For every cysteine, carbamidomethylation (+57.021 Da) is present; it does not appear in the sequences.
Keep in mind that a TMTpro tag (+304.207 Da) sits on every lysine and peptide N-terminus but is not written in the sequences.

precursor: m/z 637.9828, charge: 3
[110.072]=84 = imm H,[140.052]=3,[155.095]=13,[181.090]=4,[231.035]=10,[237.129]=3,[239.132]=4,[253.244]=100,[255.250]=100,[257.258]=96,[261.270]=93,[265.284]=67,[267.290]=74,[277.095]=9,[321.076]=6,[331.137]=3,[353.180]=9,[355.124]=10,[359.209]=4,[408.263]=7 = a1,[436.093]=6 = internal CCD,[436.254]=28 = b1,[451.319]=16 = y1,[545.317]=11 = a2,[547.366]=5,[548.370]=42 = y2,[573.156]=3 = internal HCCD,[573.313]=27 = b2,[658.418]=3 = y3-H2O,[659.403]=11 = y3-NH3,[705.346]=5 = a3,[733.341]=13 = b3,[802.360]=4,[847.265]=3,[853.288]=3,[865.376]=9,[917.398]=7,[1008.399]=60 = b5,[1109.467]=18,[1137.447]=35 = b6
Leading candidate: MHCCDEVQPK (prob. 99%)
Calculated monoisotopic mass: 1910.9298 Da | Explained intensity: 35% | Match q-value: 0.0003 | Stretches of unproven order: C4-D5, V7-Q8

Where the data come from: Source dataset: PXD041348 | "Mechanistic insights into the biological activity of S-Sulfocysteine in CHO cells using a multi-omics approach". Taxon: Cricetulus griseus. Experimental condition: run type: fraction series; strain: CHO-K1 GS; material: cells; extract: tryptic peptides, high pH reversed-phase fraction; fraction: fraction 2. The digestion used trypsin. The mass spectrometer used for acquisition was timsTOF Pro.